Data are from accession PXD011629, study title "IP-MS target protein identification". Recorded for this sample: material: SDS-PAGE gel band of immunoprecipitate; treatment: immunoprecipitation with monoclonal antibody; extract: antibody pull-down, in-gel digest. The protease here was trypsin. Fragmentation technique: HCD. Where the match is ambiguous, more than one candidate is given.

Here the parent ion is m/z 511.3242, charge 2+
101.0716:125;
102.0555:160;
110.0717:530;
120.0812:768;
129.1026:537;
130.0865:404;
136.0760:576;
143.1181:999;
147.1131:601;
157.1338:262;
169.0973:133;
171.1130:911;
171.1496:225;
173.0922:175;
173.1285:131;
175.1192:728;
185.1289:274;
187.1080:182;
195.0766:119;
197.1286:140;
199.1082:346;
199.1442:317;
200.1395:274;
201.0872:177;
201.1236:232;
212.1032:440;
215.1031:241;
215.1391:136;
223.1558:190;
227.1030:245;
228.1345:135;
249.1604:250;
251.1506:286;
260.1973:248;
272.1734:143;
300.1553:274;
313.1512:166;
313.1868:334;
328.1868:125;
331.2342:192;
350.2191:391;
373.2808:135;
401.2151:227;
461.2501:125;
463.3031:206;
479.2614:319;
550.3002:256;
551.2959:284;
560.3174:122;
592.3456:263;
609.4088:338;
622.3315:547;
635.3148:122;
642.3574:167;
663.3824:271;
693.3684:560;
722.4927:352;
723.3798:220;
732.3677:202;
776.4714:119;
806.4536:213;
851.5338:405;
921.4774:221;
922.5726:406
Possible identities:
- VAELVHILK, firm
Mods: none
Molecular formula: C48H84N12O12
Precursor error: +0.7 ppm
Explained intensity: 38%
Bonds covered: 7 of 8
Protein: Probable ATP-dependent RNA helicase DDX28 (DDX28, Q9NUL7)
Location: 378-386
Species: Homo sapiens
Observed mass: 1020.634 Da
Order not shown by the fragments: V5-H6
Peak labels: 102.0555 imm E; 110.0717 imm H; 129.1026 y1-H2O; 130.0865 y1-NH3; 143.1181 a2; 147.1131 y1; 171.1130 b2; 260.1973 y2; 300.1553 b3; 350.2191 int. LVH; 373.2808 y3; 463.3031 int. LVHI; 479.2614 int. ELVH; 609.4088 y5; 722.4927 y6; 851.5338 y7; 922.5726 y8